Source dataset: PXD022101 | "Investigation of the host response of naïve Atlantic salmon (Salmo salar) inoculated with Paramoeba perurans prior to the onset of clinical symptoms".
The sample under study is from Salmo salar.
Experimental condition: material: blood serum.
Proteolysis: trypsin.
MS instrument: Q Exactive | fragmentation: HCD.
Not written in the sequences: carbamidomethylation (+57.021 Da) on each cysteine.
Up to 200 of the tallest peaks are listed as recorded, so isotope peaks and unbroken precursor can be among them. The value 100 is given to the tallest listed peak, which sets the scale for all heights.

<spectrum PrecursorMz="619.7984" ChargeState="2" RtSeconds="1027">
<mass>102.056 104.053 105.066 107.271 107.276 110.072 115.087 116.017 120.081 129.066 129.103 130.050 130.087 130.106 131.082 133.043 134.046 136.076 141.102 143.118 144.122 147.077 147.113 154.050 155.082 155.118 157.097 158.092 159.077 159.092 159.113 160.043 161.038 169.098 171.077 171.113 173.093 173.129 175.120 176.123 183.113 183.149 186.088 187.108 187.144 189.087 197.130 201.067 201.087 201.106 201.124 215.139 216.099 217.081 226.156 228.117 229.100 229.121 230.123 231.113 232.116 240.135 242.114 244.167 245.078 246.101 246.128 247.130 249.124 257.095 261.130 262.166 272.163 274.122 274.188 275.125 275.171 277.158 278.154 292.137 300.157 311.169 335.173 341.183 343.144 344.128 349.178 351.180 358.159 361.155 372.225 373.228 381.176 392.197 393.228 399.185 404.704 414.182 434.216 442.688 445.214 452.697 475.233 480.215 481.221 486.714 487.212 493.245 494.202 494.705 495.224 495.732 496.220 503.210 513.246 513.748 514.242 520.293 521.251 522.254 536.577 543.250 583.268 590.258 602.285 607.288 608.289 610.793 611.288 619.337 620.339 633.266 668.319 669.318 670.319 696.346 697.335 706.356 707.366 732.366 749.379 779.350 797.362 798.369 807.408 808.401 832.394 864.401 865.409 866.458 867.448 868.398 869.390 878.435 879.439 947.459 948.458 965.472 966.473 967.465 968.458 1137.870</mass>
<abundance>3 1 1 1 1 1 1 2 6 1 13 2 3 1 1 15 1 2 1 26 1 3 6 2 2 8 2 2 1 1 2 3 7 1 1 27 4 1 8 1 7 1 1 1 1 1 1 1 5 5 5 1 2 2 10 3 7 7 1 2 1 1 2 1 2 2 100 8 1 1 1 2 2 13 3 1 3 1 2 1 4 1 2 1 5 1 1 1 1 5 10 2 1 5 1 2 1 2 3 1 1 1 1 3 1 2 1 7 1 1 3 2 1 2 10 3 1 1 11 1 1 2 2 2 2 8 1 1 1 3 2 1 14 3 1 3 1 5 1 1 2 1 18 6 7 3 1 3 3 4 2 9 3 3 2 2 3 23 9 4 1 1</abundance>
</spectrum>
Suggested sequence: CISATVNTGGMK
Estimated confidence: almost certain, 99%
Chemical formula: C49H87N15O18S2; Calculated monoisotopic mass: 1237.5795 Da; Error: +2.2 ppm; Share of listed intensity explained: 41%; Bond coverage: 10 of 11; Measured neutral mass: 1237.582 Da
Labelled peaks:
- y1 +K, 147.11
- y2 +M, 278.15
- y3 +G, 335.17
- y4 +G, 392.20
- y5 +T, 493.25
- y6 +N, 607.29
- y7 +V, 706.36
- y8 +T, 807.41
- y9 +A, 878.44
- y10 +S, 965.47
- b2 +CI, 274.12
- b3 +S, 361.16
- y1-H2O, 129.10
- y1-NH3, 130.09
- y2-NH3, 261.13
- y5-H2O, 475.23
- y6-NH3, 590.26
- y10-H2O, 947.46
- b3-H2O, 343.14
- b4-H2O, 414.18
- a1, 133.04
- a2, 246.13
- parent-H2O++, 610.79
- parent-NH3++, 611.29
- TGG internal, 216.10
- ISA internal, 272.16
- imm(M), 104.05
- y1-H2O M+1, 130.11
- a1 M+1, 134.05
- a2 M+1, 247.13
- b2 M+1, 275.13
- y6 M+1, 608.29
- y7 M+1, 707.37
- y9 M+1, 879.44
- y10-H2O M+1, 948.46
- y10 M+1, 966.47